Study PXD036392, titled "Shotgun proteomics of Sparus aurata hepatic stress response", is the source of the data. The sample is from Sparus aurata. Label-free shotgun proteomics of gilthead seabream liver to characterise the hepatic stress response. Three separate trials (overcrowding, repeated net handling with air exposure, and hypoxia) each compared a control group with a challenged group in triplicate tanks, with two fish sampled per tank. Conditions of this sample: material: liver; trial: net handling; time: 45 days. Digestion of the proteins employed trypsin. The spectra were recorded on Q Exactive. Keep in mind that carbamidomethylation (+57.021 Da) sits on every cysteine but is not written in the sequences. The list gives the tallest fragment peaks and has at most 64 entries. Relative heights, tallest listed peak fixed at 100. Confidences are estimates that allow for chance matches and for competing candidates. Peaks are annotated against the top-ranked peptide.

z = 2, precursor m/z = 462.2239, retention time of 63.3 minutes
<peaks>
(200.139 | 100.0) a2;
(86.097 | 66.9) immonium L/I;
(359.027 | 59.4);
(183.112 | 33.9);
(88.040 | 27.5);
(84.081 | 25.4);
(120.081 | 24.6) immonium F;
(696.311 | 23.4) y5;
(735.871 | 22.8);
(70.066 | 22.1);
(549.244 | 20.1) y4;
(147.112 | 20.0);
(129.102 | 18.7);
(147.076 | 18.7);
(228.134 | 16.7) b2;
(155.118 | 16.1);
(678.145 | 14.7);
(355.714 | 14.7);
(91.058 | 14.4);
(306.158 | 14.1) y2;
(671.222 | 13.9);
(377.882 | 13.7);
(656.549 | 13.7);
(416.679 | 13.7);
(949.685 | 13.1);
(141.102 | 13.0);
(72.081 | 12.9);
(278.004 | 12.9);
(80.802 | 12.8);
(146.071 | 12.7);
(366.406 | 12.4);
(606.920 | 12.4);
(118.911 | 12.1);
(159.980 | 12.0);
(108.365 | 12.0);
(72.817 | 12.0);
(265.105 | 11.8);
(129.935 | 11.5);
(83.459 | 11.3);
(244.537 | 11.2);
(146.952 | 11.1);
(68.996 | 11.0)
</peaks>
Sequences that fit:
* NIFNEMR, likely, 75%